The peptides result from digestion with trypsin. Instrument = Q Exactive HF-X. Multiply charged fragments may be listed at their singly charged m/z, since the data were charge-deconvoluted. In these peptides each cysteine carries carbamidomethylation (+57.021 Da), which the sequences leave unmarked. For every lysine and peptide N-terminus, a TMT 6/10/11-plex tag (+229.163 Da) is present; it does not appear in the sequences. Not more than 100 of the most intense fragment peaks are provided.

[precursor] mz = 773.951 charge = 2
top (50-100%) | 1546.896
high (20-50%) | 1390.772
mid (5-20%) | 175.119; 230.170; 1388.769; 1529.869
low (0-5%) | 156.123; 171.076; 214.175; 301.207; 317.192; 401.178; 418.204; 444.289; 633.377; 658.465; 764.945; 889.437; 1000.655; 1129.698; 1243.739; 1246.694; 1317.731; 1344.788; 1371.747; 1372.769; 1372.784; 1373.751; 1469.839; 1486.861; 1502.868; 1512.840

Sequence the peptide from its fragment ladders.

The precursor appears at m/z 773.951 with charge 2+; its neutral mass is 1545.887 Da.

y series from the C-terminal end, starting value H2O + H+ (19.018):
y1 175.119: +156.101 = R
y3 418.204: +243.085 = possibly D + Q, or E + N, or G + W (order not shown)
y? 889.437: +471.233 = an unassigned stretch
y? 1246.694: +357.257 = K(+229.16)
MH+ - last y ion: 300.20 = A with the terminal +229.16

b series from the N-terminal end, starting value H+ (1.007):
b1 301.207: +300.200 = A with the terminal +229.16
b2 658.465: +357.258 = K(+229.16)
b? 1000.655: +342.190 = possibly R + W (order not shown)
b? 1129.698: +129.043 = E
b? 1243.739: +114.041 = N
b? 1372.784: +129.045 = E
What remains between the final b ion and the whole peptide (MH+, less water)? 156.10 = R

Reading, N- to C-terminus: AK<gap 342.190>ENER (unresolved stretches are given as masses).

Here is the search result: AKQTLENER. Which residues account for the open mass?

Gap 342.190 -> QTL (342.190)
The whole peptide comes to 1545.888 Da, against 1545.887 measured.

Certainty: 0.99
Peaks accounted for:
mz,ion
1546.896,prec
175.119,y1
230.170,intact tag
1129.698,b6
418.204,y3
1243.739,b7
1372.784,b8
1246.694,y8
764.945,prec-H2O^2+
1000.655,b5
1344.788,a8
301.207,b1
444.289,b4^2+
889.437,y7
658.465,b2
401.178,y3-NH3